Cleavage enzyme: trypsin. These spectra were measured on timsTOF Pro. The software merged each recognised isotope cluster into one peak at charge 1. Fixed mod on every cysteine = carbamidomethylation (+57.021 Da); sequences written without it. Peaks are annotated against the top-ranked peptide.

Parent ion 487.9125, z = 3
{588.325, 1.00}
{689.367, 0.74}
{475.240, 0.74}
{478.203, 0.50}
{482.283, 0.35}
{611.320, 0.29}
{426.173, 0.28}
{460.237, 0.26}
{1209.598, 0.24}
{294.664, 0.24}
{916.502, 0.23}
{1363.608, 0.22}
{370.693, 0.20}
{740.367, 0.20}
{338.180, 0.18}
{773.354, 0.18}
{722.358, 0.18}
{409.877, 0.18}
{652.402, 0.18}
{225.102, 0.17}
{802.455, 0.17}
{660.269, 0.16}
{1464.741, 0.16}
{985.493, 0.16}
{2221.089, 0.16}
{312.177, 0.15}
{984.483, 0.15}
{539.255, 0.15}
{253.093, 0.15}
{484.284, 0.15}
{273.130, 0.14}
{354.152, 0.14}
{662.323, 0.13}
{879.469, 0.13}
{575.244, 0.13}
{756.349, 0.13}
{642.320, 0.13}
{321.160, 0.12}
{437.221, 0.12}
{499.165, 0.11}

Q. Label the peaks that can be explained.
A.
mz,ion
338.18,y2 +YR
475.24,y3 +H
588.33,y4 +L
294.66,y4^2
689.37,y5 +T
802.46,y6 +L
916.50,y7 +N
409.88,y10^3 +HSS
660.27,b6
773.35,b7 +L
321.16,y2-NH3
1209.60,y10-H2O
354.15,b3-H2O
426.17,internal HSSN

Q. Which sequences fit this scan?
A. FSHSSNLTLHYR
Probability: 99%
Also possible: none in contention